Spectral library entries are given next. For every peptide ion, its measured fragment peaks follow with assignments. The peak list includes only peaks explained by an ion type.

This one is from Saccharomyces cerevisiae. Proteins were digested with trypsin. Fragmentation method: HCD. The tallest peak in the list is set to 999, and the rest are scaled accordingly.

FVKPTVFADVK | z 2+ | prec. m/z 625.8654
120.081 <187> immonium F
129.103 <999> y1-H2O
130.087 <235> y1-NH3
147.113 <411> y1
219.150 <198> a2
228.173 <54> y2-H2O
246.182 <152> y2
502.794 <51> y9²⁺
579.317 <54> y5
631.311 <156> int(PTVFAD)
858.482 <57> y8-H2O
876.487 <375> y8
1004.586 <80> y9
Estimated confidence: 0.99

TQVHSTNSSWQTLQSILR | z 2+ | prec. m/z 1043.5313
110.072 <999> immonium H
175.120 <437> y1
230.115 <565> b2
466.244 <542> b4
488.317 <247> y4
879.449 <981> y15²⁺
958.584 <381> y8
1034.513 <518> p-H2O²⁺
1318.730 <287> y11
1319.733 <381> y11 isotope
1432.763 <292> y12
1533.832 <538> y13
1620.838 <728> y14
Estimated confidence: 0.90

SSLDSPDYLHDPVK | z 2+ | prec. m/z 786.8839
110.072 <107> immonium H
129.104 <155> y1-H2O
130.087 <104> y1-NH3
136.077 <123> immonium Y
147.077 <249> a2
147.113 <307> y1
173.130 <113> int(SL-CO)
175.072 <388> b2
197.130 <84> int(PV)
201.124 <86> int(SL)
203.068 <104> int(DS)
213.090 <103> int(PD)
229.121 <138> int(LD)
253.096 <100> int(HD)
270.146 <398> b3-H2O
316.152 <212> int(SLD)
343.235 <592> y3
403.184 <208> b4
458.264 <162> y4
490.222 <77> b5
542.278 <268> y9²⁺
585.795 <218> y10²⁺
595.321 <228> y5
741.322 <366> int(PDYLHD)
871.469 <237> y7
1083.553 <999> y9
1170.584 <358> y10
1285.612 <430> y11
Estimated confidence: 0.99